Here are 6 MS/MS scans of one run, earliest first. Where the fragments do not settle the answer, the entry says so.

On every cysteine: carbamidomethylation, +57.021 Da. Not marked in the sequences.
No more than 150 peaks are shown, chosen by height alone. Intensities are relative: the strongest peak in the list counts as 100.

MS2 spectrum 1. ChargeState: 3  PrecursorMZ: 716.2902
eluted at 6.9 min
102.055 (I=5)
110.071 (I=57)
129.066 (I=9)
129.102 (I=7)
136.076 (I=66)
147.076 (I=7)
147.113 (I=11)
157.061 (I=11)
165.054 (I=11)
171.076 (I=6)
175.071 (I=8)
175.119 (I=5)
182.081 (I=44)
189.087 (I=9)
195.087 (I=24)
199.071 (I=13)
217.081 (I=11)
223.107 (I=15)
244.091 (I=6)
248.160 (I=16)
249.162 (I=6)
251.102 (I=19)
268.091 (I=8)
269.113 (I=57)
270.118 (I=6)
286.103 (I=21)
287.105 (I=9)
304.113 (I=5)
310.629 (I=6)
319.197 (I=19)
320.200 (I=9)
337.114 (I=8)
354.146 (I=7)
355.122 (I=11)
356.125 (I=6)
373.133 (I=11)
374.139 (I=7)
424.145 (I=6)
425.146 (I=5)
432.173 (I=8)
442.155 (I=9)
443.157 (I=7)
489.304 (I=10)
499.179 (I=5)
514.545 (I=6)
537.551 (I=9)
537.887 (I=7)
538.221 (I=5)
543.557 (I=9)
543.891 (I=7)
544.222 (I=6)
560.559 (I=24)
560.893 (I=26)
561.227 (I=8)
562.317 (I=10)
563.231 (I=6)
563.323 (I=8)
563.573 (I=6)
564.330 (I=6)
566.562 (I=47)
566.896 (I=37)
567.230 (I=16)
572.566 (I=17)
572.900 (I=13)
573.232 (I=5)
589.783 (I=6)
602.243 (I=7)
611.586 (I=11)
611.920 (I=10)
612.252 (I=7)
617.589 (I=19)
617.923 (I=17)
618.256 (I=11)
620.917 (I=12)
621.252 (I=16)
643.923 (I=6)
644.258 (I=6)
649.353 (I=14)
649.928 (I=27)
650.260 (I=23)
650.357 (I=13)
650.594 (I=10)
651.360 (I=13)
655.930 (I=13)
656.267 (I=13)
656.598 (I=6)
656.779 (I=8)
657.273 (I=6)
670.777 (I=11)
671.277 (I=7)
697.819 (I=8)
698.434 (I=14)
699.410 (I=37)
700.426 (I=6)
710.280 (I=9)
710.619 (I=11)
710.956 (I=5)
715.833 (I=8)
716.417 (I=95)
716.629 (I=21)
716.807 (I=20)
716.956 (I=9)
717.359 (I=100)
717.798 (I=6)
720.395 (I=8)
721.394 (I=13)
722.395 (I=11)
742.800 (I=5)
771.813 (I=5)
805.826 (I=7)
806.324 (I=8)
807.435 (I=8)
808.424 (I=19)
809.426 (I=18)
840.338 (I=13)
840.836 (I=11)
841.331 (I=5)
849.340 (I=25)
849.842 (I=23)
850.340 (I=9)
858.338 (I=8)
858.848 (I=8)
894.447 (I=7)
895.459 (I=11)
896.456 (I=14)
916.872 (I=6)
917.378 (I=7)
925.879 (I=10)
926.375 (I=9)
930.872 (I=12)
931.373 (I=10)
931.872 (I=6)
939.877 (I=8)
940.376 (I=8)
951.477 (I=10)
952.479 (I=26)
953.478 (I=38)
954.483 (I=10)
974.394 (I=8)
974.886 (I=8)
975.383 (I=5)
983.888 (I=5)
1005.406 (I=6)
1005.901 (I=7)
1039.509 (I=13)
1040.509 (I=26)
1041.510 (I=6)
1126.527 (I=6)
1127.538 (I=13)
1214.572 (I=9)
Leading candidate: HGSGSGHSSSHGQHGSGSSYSY
How sure: almost certain
Alternatives: n/a
Calculated monoisotopic mass: 2145.8485 Da; Matched intensity: 24%; Cleavages seen: 10 of 21; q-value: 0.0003; Organism: Homo sapiens; Order taken from the database: S3-H7, S9-Q13, G15-S16, G17-S19
Ions assigned:
110.071 → immonium H
136.076 → immonium Y
182.081 → y1+
195.087 → b2+
251.102 → y2-H2O+
269.113 → y2+
270.118 → y2+ isotope
310.629 → b7++
354.146 → b8++
432.173 → y3+
602.243 → b13++
670.777 → b14++
671.277 → b14++ isotope
710.280 → precursor-H2O+++
710.619 → precursor-H2O+++ isotope
710.956 → precursor-H2O+++ 2nd isotope
742.800 → b16++
805.826 → b18-H2O++
806.324 → b18-NH3++
849.340 → b19-H2O++
849.842 → b19-H2O++ isotope
850.340 → b19-H2O++ 2nd isotope
858.338 → b19++
930.872 → b20-H2O++
931.373 → b20-H2O++ isotope
931.872 → b20-H2O++ 2nd isotope
939.877 → b20++
940.376 → b20++ isotope
974.394 → b21-H2O++
1005.406 → y21++
1005.901 → y21++ isotope

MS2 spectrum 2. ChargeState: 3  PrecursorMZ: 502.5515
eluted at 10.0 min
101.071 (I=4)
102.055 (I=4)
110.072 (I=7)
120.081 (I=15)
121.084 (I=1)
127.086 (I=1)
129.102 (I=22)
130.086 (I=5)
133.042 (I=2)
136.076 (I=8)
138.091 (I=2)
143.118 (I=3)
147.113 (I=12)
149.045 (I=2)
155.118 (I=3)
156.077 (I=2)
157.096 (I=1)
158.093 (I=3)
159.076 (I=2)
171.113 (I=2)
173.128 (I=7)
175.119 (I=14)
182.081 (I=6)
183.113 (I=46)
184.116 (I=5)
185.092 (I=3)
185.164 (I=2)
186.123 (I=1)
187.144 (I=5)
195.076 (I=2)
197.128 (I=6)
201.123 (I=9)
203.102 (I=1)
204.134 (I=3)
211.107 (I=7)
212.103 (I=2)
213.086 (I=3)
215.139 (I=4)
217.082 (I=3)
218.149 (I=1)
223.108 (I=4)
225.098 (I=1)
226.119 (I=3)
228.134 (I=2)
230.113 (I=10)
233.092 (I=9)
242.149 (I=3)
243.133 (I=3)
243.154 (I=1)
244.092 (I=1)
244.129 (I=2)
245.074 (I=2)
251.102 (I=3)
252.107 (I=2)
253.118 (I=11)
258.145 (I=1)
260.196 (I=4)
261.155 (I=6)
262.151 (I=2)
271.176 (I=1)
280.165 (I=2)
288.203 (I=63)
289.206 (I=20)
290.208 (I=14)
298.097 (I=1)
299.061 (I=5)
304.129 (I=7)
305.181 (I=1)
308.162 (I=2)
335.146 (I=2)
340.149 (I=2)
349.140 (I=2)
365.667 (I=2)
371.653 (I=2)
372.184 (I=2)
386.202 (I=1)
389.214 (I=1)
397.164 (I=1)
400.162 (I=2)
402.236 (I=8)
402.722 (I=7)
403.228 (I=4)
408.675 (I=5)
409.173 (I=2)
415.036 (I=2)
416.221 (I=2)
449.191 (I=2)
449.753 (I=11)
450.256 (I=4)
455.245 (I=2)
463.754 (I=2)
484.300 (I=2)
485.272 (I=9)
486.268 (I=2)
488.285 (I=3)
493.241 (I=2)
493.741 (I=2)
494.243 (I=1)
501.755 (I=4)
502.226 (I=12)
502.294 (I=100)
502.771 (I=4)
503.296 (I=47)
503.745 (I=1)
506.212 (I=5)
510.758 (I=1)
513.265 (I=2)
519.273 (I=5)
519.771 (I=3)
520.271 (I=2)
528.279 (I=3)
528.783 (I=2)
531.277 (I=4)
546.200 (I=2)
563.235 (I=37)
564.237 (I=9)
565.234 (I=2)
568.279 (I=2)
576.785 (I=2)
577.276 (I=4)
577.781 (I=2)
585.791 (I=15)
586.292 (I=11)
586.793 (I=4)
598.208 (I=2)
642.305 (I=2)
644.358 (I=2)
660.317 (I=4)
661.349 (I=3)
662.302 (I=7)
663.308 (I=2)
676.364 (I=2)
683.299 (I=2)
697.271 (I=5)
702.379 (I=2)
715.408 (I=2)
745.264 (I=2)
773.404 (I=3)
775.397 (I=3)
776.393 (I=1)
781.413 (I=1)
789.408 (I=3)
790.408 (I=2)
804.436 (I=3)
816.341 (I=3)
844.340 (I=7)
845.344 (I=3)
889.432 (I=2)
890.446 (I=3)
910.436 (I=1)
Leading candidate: VCHNEGFVGGNCR
How sure: more likely than not
Alternatives: n/a
Ions assigned:
102.055 → immonium E
110.072 → immonium H
120.081 → immonium F
121.084 → immonium F isotope
133.042 → immonium C(cam)
158.093 → y1-NH3+
175.119 → y1+
225.098 → y3++
335.146 → y2+
349.140 → b6++
397.164 → b3+
449.191 → y3+
506.212 → y4+
563.235 → y5+
564.237 → y5+ isotope
662.302 → y6+
663.308 → y6+ isotope
697.271 → b6+
816.341 → a7+
844.340 → b7+
845.344 → b7+ isotope

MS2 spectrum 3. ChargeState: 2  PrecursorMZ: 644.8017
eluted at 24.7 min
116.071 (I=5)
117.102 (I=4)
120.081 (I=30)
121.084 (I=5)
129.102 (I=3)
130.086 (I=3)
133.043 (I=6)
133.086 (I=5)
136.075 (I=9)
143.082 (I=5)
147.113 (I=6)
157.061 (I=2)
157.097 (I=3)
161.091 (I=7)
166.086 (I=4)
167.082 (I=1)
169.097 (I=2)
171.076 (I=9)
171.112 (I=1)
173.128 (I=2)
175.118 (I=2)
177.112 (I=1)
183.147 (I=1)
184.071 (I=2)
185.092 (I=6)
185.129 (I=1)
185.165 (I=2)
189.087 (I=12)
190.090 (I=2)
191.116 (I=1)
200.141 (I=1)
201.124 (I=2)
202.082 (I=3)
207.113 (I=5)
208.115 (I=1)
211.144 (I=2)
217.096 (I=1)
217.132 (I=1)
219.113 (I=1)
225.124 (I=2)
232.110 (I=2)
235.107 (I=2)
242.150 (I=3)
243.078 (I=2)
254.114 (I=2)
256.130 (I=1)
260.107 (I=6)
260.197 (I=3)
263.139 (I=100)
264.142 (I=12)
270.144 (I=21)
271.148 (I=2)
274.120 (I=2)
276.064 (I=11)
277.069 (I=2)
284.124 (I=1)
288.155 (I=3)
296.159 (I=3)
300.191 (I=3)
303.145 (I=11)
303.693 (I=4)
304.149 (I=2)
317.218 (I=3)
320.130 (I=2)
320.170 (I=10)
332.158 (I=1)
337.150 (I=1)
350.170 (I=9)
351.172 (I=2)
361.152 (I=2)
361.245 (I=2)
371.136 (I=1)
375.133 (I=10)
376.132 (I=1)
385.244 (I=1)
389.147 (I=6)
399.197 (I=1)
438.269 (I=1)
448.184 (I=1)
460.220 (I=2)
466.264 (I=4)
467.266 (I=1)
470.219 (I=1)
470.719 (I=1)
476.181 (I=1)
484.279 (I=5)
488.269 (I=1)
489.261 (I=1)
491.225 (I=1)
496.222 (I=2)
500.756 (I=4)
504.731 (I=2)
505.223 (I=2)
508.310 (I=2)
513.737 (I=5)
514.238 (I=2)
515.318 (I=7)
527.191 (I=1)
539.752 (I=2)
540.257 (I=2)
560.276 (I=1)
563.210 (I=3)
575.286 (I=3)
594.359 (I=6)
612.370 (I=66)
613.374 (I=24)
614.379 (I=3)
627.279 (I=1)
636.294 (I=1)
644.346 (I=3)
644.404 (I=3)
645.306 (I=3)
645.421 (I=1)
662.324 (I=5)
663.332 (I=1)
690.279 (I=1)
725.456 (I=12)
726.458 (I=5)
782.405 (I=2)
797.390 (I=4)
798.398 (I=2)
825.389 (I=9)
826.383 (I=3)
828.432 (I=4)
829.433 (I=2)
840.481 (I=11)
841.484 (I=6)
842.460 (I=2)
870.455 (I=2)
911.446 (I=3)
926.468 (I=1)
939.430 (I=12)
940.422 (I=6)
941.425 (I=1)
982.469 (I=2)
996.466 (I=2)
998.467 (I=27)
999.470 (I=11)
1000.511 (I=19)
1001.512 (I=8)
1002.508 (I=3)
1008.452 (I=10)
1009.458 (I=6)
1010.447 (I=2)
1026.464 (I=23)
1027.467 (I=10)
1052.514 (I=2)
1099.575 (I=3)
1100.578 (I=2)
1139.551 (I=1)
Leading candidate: YRPASSYNSPF
How sure: almost certain
Alternatives: n/a
Calculated monoisotopic mass: 1287.5884 Da; Matched intensity: 41%; Cleavages seen: 6 of 10; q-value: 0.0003; Order taken from the database: Y1-R2, P3-S6
Ions assigned:
120.081 → immonium F
121.084 → immonium F isotope
136.075 → immonium Y
166.086 → y1+
256.130 → PAS internal
263.139 → y2+
264.142 → y2+ isotope
303.145 → b2-NH3+
304.149 → b2-NH3+ isotope
320.170 → b2+
332.158 → y3-H2O+
350.170 → y3+
351.172 → y3+ isotope
470.219 → b8++
470.719 → b8++ isotope
504.731 → b9-H2O++
505.223 → b9-NH3++
513.737 → b9++
514.238 → b9++ isotope
627.279 → y5+
636.294 → precursor-NH3++
662.324 → b6+
663.332 → b6+ isotope
797.390 → a7+
798.398 → a7+ isotope
825.389 → b7+
939.430 → b8+
998.467 → a9+
999.470 → a9+ isotope
1008.452 → b9-H2O+
1009.458 → b9-H2O+ isotope
1026.464 → b9+
1027.467 → b9+ isotope

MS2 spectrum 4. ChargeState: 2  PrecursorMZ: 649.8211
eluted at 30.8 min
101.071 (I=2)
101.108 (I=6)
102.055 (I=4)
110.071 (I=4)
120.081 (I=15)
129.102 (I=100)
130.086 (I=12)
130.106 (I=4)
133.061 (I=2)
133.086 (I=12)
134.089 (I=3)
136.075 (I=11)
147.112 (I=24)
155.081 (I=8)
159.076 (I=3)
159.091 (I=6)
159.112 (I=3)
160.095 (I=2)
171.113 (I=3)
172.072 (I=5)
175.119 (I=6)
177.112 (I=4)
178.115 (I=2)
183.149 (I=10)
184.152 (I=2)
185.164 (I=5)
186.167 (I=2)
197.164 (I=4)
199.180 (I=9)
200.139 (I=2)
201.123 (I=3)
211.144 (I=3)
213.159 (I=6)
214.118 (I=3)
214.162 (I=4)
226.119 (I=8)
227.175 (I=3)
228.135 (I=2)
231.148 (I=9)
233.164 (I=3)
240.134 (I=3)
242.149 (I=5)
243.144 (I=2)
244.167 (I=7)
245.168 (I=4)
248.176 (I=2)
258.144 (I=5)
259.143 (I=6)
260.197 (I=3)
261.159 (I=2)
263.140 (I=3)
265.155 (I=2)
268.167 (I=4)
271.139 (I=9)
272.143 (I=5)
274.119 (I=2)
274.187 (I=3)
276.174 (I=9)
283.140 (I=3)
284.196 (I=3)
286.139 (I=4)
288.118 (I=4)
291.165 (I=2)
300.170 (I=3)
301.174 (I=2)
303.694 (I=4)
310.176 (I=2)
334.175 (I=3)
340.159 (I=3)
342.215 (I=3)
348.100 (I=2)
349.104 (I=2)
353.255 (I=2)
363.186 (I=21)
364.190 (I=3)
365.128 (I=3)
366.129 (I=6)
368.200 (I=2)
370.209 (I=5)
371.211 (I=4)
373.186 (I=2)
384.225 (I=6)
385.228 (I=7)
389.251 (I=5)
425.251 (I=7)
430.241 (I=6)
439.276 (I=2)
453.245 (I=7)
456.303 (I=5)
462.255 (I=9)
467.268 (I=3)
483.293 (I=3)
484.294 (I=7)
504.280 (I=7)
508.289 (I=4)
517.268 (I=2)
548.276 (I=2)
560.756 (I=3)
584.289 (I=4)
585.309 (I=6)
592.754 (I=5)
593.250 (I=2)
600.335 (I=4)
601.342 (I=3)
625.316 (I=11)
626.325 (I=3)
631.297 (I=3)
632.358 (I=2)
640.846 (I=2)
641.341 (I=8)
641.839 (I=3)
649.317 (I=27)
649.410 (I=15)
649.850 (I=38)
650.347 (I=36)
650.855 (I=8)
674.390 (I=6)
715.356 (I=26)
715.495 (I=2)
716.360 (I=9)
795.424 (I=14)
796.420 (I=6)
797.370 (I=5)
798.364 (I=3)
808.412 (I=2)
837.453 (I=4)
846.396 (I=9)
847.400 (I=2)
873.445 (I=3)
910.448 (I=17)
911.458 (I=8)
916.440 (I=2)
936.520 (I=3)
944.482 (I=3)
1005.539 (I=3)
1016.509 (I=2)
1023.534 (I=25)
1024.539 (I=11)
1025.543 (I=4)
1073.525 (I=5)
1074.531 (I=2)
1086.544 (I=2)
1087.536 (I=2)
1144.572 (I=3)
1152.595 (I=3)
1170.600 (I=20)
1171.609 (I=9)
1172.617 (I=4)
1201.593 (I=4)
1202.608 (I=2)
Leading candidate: PGAGGLMPGMPGTR
How sure: highly likely
Alternatives: n/a
Calculated monoisotopic mass: 1297.6271 Da; Matched intensity: 12%; Cleavages seen: 9 of 13; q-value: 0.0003; Order taken from the database: P8-M10, P11-T13
Ions assigned:
155.081 → b2+
175.119 → y1+
226.119 → b3+
259.143 → y2-NH3+
283.140 → b4+
340.159 → b5+
425.251 → a6+
430.241 → y4+
453.245 → b6+
584.289 → b7+
715.356 → y7+
716.360 → y7+ isotope
846.396 → y8+
847.400 → y8+ isotope
1016.509 → y10+
1073.525 → y11+
1074.531 → y11+ isotope
1201.593 → y13+

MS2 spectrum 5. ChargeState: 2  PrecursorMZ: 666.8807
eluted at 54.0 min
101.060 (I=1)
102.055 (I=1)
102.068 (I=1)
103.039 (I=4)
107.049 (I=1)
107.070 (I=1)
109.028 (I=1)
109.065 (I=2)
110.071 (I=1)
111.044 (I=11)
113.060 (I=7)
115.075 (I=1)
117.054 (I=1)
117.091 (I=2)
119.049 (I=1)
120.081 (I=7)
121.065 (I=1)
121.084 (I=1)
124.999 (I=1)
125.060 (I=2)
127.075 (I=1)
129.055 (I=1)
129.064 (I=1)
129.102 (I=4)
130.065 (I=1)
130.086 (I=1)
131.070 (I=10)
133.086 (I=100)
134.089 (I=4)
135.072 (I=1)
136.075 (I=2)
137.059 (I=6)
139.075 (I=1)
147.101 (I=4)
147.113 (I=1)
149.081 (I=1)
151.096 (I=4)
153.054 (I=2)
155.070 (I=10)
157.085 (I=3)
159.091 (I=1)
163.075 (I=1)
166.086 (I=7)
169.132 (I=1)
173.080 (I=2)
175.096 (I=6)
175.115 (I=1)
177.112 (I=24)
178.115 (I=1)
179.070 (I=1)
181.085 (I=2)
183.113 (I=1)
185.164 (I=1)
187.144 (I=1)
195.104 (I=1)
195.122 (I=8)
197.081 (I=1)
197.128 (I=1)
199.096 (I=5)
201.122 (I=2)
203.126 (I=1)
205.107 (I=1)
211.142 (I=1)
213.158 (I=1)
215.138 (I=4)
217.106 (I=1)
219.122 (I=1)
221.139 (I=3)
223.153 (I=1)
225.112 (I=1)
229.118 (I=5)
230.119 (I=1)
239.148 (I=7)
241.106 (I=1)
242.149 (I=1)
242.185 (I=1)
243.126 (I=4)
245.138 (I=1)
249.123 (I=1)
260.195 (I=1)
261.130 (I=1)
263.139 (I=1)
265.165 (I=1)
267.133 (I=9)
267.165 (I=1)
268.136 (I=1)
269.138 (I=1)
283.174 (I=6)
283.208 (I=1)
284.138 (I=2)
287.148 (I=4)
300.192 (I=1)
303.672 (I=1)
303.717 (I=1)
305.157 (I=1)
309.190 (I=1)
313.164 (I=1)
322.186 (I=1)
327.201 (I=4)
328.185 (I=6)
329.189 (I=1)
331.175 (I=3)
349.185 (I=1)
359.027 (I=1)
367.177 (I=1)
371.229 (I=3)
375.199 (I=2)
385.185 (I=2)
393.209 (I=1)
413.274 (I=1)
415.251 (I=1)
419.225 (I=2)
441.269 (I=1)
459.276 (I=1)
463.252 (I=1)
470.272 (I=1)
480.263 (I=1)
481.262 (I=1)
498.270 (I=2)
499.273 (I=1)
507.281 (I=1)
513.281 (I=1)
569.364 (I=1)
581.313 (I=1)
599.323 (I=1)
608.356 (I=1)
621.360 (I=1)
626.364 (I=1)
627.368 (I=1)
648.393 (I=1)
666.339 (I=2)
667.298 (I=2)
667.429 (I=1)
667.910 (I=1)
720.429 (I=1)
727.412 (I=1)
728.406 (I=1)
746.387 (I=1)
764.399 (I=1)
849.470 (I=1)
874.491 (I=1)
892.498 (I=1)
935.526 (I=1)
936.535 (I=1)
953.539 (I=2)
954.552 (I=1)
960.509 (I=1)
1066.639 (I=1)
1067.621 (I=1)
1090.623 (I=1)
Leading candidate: LDVLKPWTLTF
How sure: highly likely
Alternatives: n/a
Calculated monoisotopic mass: 1331.7489 Da; Matched intensity: 13%; Cleavages seen: 7 of 10; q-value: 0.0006; Order taken from the database: L1-D2, P6-T8
Ions assigned:
120.081 → immonium F
121.084 → immonium F isotope
159.091 → immonium W
166.086 → y1+
201.122 → a2+
229.118 → b2+
230.119 → b2+ isotope
249.123 → y2-H2O+
267.133 → y2+
268.136 → y2+ isotope
300.192 → a3+
328.185 → b3+
329.189 → b3+ isotope
413.274 → a4+
441.269 → b4+
463.252 → y4-H2O+
569.364 → b5+
746.387 → y6-H2O+
764.399 → y6+
892.498 → y7+
935.526 → b8-H2O+
936.535 → b8-H2O+ isotope
953.539 → b8+

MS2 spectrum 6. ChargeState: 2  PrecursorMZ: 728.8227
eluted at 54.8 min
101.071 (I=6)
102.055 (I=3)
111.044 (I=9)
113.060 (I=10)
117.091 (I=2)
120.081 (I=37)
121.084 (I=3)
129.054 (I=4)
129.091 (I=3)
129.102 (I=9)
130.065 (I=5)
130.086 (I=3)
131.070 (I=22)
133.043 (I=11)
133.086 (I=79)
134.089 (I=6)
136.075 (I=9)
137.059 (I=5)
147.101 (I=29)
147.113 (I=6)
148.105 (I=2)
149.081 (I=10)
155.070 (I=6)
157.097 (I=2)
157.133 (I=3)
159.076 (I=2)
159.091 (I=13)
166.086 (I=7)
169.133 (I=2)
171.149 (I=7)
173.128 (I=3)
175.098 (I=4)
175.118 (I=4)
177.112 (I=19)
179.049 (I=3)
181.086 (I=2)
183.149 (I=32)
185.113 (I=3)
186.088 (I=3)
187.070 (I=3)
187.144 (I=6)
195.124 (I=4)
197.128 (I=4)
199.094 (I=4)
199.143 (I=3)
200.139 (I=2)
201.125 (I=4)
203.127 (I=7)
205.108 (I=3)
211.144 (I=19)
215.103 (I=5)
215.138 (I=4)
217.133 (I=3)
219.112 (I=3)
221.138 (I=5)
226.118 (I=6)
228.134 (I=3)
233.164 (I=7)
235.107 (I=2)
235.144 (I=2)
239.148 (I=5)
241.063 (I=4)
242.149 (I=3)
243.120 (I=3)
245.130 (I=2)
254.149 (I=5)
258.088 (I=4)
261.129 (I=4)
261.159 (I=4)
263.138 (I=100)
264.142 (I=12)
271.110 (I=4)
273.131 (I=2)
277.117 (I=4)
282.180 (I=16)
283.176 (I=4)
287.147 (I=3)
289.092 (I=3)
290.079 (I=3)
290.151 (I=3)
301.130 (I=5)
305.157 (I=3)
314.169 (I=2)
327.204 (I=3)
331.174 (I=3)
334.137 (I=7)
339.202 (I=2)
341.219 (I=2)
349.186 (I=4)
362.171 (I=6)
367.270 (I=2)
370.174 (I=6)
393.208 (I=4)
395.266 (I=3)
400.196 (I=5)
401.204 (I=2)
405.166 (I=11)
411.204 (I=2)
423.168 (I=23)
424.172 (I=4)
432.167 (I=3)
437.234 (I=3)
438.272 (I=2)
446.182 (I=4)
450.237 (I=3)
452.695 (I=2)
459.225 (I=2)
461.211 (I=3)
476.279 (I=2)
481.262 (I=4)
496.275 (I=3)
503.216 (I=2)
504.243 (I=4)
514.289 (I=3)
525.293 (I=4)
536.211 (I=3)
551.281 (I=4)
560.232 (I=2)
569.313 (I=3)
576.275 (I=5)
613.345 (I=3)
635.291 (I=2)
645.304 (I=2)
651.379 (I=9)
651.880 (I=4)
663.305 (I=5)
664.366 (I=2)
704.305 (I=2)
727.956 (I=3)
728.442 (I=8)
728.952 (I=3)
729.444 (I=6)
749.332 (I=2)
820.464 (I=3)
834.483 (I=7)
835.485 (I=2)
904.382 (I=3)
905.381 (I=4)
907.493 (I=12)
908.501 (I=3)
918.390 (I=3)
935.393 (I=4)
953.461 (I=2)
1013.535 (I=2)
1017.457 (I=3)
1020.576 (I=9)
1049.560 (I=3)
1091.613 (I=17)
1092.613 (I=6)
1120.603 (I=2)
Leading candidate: VDFAAMNWVCPF
How sure: almost certain
Alternatives: n/a
Calculated monoisotopic mass: 1455.6315 Da; Matched intensity: 26%; Cleavages seen: 7 of 11; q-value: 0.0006; Order taken from the database: V1-D2, M6-N7, W8-V9
Ions assigned:
120.081 → immonium F
121.084 → immonium F isotope
133.043 → immonium C(cam)
159.091 → immonium W
166.086 → y1+
215.103 → b2+
245.130 → y2-H2O+
263.138 → y2+
264.142 → y2+ isotope
290.151 → FAA internal
334.137 → DFA internal
362.171 → b3+
400.196 → NWV internal
401.204 → NWV internal isotope
423.168 → y3+
424.172 → y3+ isotope
432.167 → MNW internal
446.182 → WVC internal
504.243 → b5+
749.332 → b7+

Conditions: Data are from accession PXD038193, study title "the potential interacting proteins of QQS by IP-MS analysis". Derived from Arabidopsis thaliana. Proteins were subjected to digestion with trypsin. MS instrument: LTQ | fragmentation: HCD.